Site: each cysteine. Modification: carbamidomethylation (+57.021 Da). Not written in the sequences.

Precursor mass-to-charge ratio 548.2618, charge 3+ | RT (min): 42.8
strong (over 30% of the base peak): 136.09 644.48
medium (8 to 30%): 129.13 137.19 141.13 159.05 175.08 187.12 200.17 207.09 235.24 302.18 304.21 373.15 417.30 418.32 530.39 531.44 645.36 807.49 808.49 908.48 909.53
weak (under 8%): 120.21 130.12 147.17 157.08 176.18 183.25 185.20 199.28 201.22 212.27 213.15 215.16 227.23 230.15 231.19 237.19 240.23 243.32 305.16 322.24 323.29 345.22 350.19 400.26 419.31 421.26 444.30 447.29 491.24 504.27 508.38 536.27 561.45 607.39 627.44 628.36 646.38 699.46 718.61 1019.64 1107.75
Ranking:
#1 ADDAYAQTYNILER, 99%
PTMs: none | Precursor mass error: +0.1 ppm | Explained intensity: 57% | Bond coverage: 12 of 13 | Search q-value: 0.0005
Assignments:
- 136.09: imm. Y
- 159.05: a2
- 175.08: y1
- 187.12: b2
- 302.18: b3
- 304.21: y2
- 345.22: a4
- 373.15: b4
- 400.26: y3-NH3
- 417.30: y3
- 418.32: y3+i
- 491.24: b9-H2O^2
- 530.39: y4
- 536.27: b5
- 607.39: b6
- 644.48: y5
- 645.36: y5+i
- 807.49: y6
- 808.49: y6+i
- 908.48: y7
- 1107.75: y9

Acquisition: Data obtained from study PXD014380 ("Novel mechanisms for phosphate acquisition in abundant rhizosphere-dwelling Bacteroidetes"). Sample: Flavobacterium sp. 316. Conditions of this sample: strain: DSM2064 (UW101); treatment: phosphate replete; dose: 1.4 mM KH2PO4; medium: Minimal A medium with glucose. The protease here was trypsin. These spectra were measured on Orbitrap Fusion ETD. Expect fragment mass errors of up to 0.5 m/z.